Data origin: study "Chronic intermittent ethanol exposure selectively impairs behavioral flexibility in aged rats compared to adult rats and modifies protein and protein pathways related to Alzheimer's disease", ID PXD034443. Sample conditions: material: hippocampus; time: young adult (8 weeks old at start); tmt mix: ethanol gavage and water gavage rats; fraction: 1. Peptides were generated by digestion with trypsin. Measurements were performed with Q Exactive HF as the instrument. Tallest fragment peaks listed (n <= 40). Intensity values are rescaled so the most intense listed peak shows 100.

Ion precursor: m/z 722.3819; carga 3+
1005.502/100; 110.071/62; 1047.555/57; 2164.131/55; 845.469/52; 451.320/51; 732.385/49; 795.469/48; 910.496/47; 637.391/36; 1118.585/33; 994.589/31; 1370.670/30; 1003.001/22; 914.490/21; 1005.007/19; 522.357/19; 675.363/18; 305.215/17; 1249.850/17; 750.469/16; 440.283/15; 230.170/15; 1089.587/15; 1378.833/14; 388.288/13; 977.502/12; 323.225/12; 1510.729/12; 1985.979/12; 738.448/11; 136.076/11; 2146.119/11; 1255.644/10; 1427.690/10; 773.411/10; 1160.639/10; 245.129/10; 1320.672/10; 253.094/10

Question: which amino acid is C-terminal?
K, that is, lysine.

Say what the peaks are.
451.320 (y1) | 738.448 (y3) | 795.469 (y4) | 910.496 (y5) | 1047.555 (y6) | 1160.639 (y7) | 1320.672 (y8) | 675.363 (b4) | 732.385 (b5) | 845.469 (b6) | 1005.502 (b7) | 1118.585 (b8) | 1255.644 (b9) | 1370.670 (b10) | 1427.690 (b11) | 1510.729 (b12-H2O) | 977.502 (a7) | 253.094 (HD internal) | 110.071 (imm(H)) | 305.215 (cleaved tag)

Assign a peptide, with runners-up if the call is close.
[+304.2071]-SGPEGLC[+57.0215]IHDGTWK[+304.2071]
Estimated confidence: 0.99
Other contenders: none found